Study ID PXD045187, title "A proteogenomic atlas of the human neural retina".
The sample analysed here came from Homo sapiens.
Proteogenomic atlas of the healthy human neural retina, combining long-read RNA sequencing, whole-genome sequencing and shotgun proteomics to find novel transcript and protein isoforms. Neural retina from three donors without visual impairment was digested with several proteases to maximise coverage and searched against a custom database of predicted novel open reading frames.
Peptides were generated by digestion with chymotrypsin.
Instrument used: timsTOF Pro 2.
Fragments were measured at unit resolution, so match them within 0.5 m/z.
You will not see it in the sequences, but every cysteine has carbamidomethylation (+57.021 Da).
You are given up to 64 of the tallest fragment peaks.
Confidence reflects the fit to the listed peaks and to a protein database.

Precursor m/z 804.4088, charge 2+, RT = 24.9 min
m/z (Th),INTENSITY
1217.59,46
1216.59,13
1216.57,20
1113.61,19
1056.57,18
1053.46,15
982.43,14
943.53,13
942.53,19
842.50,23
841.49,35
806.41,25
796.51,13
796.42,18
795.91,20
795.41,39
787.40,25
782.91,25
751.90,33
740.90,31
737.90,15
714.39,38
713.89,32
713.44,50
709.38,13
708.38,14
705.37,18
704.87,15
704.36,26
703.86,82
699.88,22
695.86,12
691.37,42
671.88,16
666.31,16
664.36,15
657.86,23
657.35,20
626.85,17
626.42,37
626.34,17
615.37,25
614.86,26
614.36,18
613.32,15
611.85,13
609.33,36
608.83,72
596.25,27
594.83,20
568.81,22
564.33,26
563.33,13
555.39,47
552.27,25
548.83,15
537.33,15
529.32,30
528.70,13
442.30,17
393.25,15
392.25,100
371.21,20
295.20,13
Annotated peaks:
295.20 y2
392.25 y3
552.27 y4
666.31 y5
982.43 y8
1053.46 y9
442.30 b4
555.39 b5
626.42 b6
713.44 b7
841.49 b8
942.53 b9
1056.57 b10
1216.57 b11
608.83 b11²⁺
713.89 b13²⁺
537.33 b5-H2O
795.41 precursor-H2O²⁺
393.25 y3 M+1
842.50 b8 M+1
943.53 b9 M+1
Possible peptides:
- RAITIASQTNCPLY | very strong, 99%
Modifications: only the fixed ones; Chemical formula: C69H114N20O22S; Monoisotopic mass: 1606.8137 Da; Precursor error: -6.6 ppm; Matched intensity: 39%; Bonds covered: 10 of 13; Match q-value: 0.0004; Protein: Dihydropyrimidinase-related protein 3 (DPYSL3, Q14195); Residues: 238-251; Species: Homo sapiens; Order not fixed by the main ion series: R1-T4